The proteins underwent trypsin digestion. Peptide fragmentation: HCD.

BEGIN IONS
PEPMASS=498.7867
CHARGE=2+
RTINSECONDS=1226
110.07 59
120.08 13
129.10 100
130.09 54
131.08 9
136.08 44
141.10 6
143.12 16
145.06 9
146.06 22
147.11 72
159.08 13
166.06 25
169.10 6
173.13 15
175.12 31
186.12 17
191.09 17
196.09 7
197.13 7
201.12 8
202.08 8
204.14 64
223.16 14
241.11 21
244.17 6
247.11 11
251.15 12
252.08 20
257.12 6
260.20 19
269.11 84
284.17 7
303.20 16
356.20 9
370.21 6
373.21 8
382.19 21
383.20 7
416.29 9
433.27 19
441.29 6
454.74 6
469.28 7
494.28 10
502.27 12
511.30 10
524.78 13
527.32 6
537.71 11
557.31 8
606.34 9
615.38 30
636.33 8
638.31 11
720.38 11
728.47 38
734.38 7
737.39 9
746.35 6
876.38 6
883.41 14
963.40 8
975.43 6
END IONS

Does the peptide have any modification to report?
The answer is no.

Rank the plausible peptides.
MHIAQGVLK
Confidence: 0.99

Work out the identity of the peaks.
{"y1-H2O": 129.10, "b2": 269.11, "y1": 147.11, "imm H": 110.07, "y1-NH3": 130.09, "y7": 728.47, "y6": 615.38, "b3": 382.19, "a2": 241.11, "y8²⁺": 433.27, "y2": 260.20, "b6": 638.31, "b7": 737.39, "y4": 416.29, "internal AQGV": 356.20, "internal IAQG": 370.21, "internal AQG": 257.12, "y5-NH3": 527.32}